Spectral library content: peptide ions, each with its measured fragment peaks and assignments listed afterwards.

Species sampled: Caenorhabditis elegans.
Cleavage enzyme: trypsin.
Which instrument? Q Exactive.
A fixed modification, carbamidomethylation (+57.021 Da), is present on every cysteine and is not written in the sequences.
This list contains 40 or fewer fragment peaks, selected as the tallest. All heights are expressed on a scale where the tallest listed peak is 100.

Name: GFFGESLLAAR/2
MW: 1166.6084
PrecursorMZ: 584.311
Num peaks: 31
86.097 29 immonium L/I
120.081 100 immonium F
173.128 5
175.119 8 y(1)
177.102 46 a(2)
205.097 31 b(2)
210.025 18
246.156 5 y(2)
274.103 1 int(GES)
307.144 5
317.193 14 y(3)
334.138 5 int(FGE)
341.218 2
352.166 3 b(3)
381.191 2
421.171 2 int(FGES)
430.276 17 y(4)
436.191 1
473.261 2 y(9)-H2O++
482.264 4 y(9)++
510.235 1
543.363 10 y(5)
575.306 2 parent-H2O++
630.393 29 y(6)
709.404 2
717.913 8
759.435 13 y(7)
790.444 2
798.448 3 y(8)-H2O
816.456 50 y(8)
963.524 18 y(9)
Assignment confidence: near certain, 99%